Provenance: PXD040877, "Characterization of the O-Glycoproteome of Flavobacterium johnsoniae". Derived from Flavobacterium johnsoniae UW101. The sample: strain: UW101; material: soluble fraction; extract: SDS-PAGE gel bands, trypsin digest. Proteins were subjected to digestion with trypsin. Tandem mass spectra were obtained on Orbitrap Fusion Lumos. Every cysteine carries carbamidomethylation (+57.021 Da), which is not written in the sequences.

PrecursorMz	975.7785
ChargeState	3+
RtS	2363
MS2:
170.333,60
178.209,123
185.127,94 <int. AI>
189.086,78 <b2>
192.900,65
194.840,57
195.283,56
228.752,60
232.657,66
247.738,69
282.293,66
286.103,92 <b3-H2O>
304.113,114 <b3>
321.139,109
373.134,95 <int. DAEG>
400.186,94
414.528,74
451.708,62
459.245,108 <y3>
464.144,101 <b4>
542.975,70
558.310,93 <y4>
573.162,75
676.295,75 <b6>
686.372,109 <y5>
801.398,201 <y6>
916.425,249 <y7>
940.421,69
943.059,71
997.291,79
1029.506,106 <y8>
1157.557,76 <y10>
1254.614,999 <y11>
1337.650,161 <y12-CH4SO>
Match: TSDCIVIDAEGSYLM(ox)PGAIDDQVHFR
P(correct): 0.90
PTMs: oxidation on M15 | Chemical formula: C125H193N33O44S2 | Calculated monoisotopic mass: 2924.3321 Da | Cleavages seen: 12 of 25 | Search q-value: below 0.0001 | Species: Flavobacterium johnsoniae | Measured neutral mass: 2924.314 Da